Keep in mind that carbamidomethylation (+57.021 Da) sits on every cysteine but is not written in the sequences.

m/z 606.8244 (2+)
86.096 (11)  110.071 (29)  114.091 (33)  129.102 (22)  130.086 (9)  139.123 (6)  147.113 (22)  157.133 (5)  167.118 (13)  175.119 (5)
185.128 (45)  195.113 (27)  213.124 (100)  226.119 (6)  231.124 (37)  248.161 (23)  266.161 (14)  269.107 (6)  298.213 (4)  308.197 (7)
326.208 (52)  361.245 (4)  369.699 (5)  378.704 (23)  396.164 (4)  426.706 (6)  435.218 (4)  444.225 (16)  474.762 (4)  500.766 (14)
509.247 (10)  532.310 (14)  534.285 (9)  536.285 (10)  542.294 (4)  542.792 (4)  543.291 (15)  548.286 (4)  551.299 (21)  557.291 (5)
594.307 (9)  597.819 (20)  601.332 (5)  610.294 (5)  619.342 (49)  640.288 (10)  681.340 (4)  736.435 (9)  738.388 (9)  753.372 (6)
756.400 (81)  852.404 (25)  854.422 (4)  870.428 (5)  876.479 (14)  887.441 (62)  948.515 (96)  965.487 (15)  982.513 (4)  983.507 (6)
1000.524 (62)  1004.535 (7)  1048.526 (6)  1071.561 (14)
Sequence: (+42.01)-VALMHSGNLTK - fair, 80% / none of these - speculative, 20%
Precursor neutral mass: 1211.634 Da
Peak labels:
86.096	immonium L/I
110.071	immonium H
114.091	a1
129.102	y1-H2O
130.086	y1-NH3
147.113	y1
185.128	a2
195.113	b2-H2O
213.124	b2
248.161	y2
269.107	int. MH
298.213	a3
308.197	b3-H2O
326.208	b3
361.245	y3
369.699	y7-H2O^2+
378.704	y7^2+
396.164	int. HSGN
426.706	b8^2+
435.218	y8-H2O^2+
444.225	y8^2+
500.766	y9^2+
532.310	y5
536.285	y10^2+
594.307	b5
597.819	prec-H2O^2+
601.332	y6-H2O
619.342	y6
681.340	b6
738.388	y7-H2O
756.400	y7
852.404	b8
887.441	y8
965.487	b9
982.513	y9-H2O
983.507	y9-NH3
1000.524	y9
1048.526	b10-H2O
1071.561	y10

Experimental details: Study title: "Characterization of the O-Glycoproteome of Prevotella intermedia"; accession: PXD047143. The sample is from Prevotella intermedia ATCC 25611 = DSM 20706. Recorded for this sample: strain: ATCC 25611. The digesting enzyme was trypsin. Acquired on Orbitrap Fusion Lumos.